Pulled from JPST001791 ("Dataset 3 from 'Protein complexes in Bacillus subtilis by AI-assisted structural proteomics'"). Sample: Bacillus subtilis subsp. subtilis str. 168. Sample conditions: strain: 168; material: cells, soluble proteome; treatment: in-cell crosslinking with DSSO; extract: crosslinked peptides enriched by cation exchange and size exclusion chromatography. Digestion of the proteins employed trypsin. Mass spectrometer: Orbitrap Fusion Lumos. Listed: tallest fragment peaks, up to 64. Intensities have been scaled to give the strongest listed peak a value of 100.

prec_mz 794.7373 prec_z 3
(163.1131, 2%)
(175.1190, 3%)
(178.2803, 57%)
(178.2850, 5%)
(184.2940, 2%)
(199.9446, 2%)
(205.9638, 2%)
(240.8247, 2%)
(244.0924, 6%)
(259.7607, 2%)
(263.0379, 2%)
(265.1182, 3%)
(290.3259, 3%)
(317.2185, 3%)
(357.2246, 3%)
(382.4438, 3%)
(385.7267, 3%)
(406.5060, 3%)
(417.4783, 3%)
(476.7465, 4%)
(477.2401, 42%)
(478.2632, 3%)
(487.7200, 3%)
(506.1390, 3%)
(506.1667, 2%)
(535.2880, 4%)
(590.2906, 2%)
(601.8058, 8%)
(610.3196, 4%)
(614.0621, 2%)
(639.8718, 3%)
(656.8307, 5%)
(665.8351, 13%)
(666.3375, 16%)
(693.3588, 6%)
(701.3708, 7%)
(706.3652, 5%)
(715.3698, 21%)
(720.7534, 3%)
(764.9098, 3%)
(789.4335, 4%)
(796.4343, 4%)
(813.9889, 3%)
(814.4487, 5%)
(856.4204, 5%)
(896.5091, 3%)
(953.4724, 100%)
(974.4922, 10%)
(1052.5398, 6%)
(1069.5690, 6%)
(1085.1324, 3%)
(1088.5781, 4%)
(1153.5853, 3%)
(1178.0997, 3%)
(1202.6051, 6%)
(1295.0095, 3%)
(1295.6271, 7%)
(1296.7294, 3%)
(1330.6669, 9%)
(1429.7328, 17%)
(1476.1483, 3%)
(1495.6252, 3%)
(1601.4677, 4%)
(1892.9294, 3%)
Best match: TYIHISVSSVDQVPYEEFIR
Match probability: 0.99
Not ruled out: none in contention
Elemental formula: C109H164N26O34
Monoisotopic mass: 2381.1903 Da
Error: -0.1 ppm
Intensity explained: 57%
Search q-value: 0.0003
Protein's organism: Bacillus subtilis
Residues whose order the peaks leave open: T1-Y2, I3-V7, S8-V10, E16-I19
Peak assignments:
175.1190,y(1)
244.0924,internal-DQ
265.1182,b(2)
477.2401,y(7)(2+)
535.2880,b(10)-H2O(2+)
601.8058,b(11)(2+)
656.8307,b(12)-H2O(2+)
665.8351,b(12)(2+)
666.3375,b(12)(2+) 13C
693.3588,y(5)
706.3652,b(13)-H2O(2+)
796.4343,b(7)-H2O
814.4487,b(7)
856.4204,y(6)
953.4724,y(7)
1052.5398,y(8)
1069.5690,b(10)-H2O
1202.6051,b(11)
1295.6271,y(10)
1330.6669,b(12)
1429.7328,b(13)